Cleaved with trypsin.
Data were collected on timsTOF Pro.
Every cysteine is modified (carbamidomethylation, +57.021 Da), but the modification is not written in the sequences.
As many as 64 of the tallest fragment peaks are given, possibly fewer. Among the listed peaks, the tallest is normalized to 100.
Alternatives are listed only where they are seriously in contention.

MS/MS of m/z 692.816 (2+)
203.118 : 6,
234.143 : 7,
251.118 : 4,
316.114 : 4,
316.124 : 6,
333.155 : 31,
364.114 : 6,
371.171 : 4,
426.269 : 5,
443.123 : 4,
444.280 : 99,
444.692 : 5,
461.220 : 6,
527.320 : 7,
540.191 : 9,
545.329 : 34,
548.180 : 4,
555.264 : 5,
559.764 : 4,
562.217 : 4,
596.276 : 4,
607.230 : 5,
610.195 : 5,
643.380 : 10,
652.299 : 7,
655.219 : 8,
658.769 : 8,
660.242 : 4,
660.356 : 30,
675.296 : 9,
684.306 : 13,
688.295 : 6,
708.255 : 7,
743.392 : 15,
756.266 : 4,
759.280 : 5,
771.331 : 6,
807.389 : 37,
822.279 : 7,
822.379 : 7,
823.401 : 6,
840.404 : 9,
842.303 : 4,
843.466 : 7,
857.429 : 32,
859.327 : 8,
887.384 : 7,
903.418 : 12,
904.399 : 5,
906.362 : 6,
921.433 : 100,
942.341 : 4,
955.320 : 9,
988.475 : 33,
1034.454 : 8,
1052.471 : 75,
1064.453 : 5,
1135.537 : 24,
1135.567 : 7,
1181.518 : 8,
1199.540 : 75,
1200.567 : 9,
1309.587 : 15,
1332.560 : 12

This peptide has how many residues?
Number of residues: 12.

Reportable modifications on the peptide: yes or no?
Yes. What should be reported: oxidation on M6.

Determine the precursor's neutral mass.
By the relation M = (m/z − 1.00728) × 2, M is 1383.617 Da.

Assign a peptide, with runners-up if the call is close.
GQFMNM[+15.9949]DTPLSK, very strong, 99%

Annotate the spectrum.
234.143,y2
333.155,b3
364.114,internal-M[+15.9949]DT
426.269,y4-H2O
444.280,y4
461.220,y8++
527.320,y5-H2O
540.191,internal-FMNM[+15.9949]
545.329,y5
660.356,y6
684.306,parent-NH3++
743.392,y7-CH4SO
807.389,y7
857.429,y8-CH4SO
903.418,y8-H2O
904.399,y8-NH3
921.433,y8
988.475,y9-CH4SO
1034.454,y9-H2O
1052.471,y9
1135.537,y10-CH4SO
1199.540,y10
1309.587,y11-H2O

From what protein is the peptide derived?
alpha-glucosidase (LOC113068422, A0A6P6MKX0, Carassius auratus), residues 1651 to 1662; number of other genes with the same peptide: 10.

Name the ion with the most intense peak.
That peak, m/z 921.433, is y8: the last 8 residues (NMDTPLSK), charge 1+.